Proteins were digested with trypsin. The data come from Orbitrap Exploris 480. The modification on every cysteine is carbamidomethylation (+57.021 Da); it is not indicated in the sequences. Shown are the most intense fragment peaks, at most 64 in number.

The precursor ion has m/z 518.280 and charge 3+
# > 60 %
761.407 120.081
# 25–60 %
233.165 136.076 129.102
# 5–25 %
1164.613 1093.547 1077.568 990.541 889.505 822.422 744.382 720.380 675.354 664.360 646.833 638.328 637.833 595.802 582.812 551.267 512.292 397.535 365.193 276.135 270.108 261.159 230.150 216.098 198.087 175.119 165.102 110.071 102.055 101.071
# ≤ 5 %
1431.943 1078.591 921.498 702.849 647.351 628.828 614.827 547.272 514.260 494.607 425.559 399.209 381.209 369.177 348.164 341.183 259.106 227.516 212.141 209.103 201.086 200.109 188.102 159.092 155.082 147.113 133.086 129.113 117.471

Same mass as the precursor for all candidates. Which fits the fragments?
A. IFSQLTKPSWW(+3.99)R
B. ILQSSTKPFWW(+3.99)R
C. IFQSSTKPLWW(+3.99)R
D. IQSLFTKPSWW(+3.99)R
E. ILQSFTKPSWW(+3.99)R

C. b and y ions that find a matching peak: 8 for A, 5 for B, 15 for C, 5 for D and 5 for E.

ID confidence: strong
Assignments: 101.071: imm(Q); 120.081: imm(F); 129.113: imm(R); 159.092: imm(W); 175.119: y1; 188.102: internal QS-CO; 198.087: internal QS-H2O; 212.141: internal TK-H2O; 216.098: internal QS; 230.150: internal TK; 233.165: a2; 261.159: b2; 276.135: y3²⁺; 348.164: y2-NH3; 365.193: y2; 381.209: y5²⁺; 551.267: y3; 582.812: y9²⁺; 637.833: y10-H2O²⁺; 638.328: y10-NH3²⁺; 646.833: y10²⁺; 664.360: y4; 720.380: y11²⁺; 744.382: y5-NH3; 761.407: y5; 889.505: y6; 990.541: y7; 1077.568: y8; 1164.613: y9